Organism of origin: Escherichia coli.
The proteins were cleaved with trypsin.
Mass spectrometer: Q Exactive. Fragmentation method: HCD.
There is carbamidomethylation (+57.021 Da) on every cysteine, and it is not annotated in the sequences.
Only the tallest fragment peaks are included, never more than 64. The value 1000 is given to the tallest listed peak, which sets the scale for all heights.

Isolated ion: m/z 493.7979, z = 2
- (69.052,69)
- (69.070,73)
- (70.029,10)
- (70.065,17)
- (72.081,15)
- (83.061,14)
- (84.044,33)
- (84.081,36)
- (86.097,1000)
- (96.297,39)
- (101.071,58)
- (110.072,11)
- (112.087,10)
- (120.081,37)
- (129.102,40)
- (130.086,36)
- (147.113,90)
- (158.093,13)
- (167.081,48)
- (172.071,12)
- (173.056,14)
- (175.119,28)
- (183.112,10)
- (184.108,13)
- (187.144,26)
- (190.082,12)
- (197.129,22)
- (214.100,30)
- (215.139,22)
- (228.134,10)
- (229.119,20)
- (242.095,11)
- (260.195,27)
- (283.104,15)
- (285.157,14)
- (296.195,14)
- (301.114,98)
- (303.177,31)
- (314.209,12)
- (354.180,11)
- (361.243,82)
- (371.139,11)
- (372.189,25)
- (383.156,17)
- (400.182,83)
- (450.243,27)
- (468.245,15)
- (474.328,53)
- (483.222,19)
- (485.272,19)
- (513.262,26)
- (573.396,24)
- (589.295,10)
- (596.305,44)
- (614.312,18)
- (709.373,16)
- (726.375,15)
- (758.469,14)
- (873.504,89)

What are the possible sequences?
[Acetyl]-TQQITLIK (highly likely)

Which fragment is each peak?
147.11 y1, 260.20 y2, 474.33 y4, 400.18 b3, 513.26 b4, 614.31 b5, 129.10 y1-H2O, 130.09 y1-NH3, 383.16 b3-NH3, 596.31 b5-H2O, 372.19 a3, 485.27 a4, 187.14 internal IT-CO, 197.13 internal IT-H2O, 215.14 internal IT, 84.04 immonium Q-NH3, 84.08 immonium K-NH3, 86.10 immonium L/I, 101.07 immonium Q